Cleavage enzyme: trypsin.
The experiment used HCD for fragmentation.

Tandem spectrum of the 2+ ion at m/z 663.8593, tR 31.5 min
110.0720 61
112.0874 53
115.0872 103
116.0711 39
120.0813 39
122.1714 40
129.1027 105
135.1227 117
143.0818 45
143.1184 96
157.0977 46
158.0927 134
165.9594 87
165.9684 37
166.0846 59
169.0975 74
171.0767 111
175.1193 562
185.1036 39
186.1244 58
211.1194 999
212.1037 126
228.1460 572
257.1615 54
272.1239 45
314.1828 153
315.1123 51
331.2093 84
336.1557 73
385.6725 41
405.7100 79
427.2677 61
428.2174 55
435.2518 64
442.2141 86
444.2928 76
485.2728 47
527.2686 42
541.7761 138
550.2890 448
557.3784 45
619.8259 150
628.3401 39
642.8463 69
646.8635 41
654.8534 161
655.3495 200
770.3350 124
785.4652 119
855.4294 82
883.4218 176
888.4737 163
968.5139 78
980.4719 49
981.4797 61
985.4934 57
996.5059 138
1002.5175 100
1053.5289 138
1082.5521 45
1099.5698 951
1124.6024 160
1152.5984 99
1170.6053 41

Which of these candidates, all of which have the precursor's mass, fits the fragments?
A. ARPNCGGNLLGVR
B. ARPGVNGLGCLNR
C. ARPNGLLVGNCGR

A, that is, ARPNCGGNLLGVR.

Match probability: 0.99
What each peak is: b2-NH3 211.12, y11 1099.57, b2 228.15, y1 175.12, y11 2+ 550.29, prec-NH3 2+ 655.35, b9 883.42, y9 888.47, prec-H2O 2+ 654.85, a12 1124.60, y3-NH3 314.18, y12-NH3 2+ 619.83, b11 1053.53, y11-NH3 2+ 541.78, b10 996.51, y1-NH3 158.09, int(PN) 212.10, b8 770.34, y8 785.47, int(GV-CO) 129.10, y10 1002.52, b12 1152.60, b9 2+ 442.21, y3 331.21, a9 855.43, a10 968.51, y4 444.29, y4-NH3 427.27, y10-NH3 985.49, y2-NH3 257.16, immonium R-NH3 112.09, int(PNC) 315.11, int(GV) 157.10, y5 557.38, y11-NH3 1082.55, b11 2+ 527.27, b8 2+ 385.67, y12 2+ 628.34